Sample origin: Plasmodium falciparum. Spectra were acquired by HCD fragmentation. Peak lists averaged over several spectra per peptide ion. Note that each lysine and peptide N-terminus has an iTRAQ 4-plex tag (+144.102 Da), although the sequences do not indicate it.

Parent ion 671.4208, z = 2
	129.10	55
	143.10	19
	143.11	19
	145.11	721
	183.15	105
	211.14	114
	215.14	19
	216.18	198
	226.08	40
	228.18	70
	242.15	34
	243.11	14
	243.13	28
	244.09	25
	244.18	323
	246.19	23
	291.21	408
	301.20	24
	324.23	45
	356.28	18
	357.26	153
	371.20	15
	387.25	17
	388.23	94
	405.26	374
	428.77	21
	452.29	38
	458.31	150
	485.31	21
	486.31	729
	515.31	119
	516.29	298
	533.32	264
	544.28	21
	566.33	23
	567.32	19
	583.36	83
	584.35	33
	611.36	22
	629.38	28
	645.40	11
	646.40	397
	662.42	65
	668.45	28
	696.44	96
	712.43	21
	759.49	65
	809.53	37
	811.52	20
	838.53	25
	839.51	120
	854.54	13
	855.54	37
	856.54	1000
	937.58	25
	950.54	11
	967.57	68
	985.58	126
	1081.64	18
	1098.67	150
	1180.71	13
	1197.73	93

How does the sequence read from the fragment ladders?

In neutral form, the 2+ precursor at m/z 671.4208 has a mass of 1340.827 Da.

For the y series, read from the C-terminus and start from water plus a proton (19.018):
y1 291.21: +272.19 = K(+144.10)
y2 405.26: +114.05 = N
y3 533.32: +128.06 = Q
y4 646.40: +113.08 = L/I
y5 759.49: +113.09 = L/I
y6 856.54: +97.05 = P
y7 985.58: +129.04 = E
y8 1098.67: +113.09 = L/I
Final y -> MH+: 243.16 = V with the terminal +144.10

Series: b; read from: N-terminus; start: a proton (1.007):
b1 244.18: +243.17 = V with the terminal +144.10
b2 357.26: +113.08 = L/I
b3 486.31: +129.05 = E
b4 583.36: +97.05 = P
b5 696.44: +113.08 = L/I
b6 809.53: +113.09 = L/I
b7 937.58: +128.05 = Q
Gap between the last b ion and the whole peptide (MH+, less water): 386.24 = a gap that fits K(+144.10) + N (order open)

The matched peptide reads VLEPIIQNK and has a calculated mass of 1340.827 Da. The steps do not tell L from I, so the letters chosen there are not shown by the ladders.

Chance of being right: 99%
Peak annotations:
mz,ion
145.11,whole tag
183.15,int(PI-CO)
211.14,int(PI)
215.14,int(LE-CO)
216.18,a1
242.15,int(IQ)
243.11,int(QN)
243.13,int(LE)
244.18,b1
291.21,y1
324.23,int(PII)
357.26,b2
387.25,y2-H2O
388.23,y2-NH3
405.26,y2
428.77,y6^2+
452.29,int(PIIQ)
458.31,a3
486.31,b3
515.31,y3-H2O
516.29,y3-NH3
533.32,y3
566.33,int(PIIQN)
583.36,b4
629.38,y4-NH3
646.40,y4
662.42,prec-H2O^2+
668.45,a5
696.44,b5
759.49,y5
809.53,b6
839.51,y6-NH3
856.54,y6
937.58,b7
967.57,y7-H2O
985.58,y7
1081.64,y8-NH3
1098.67,y8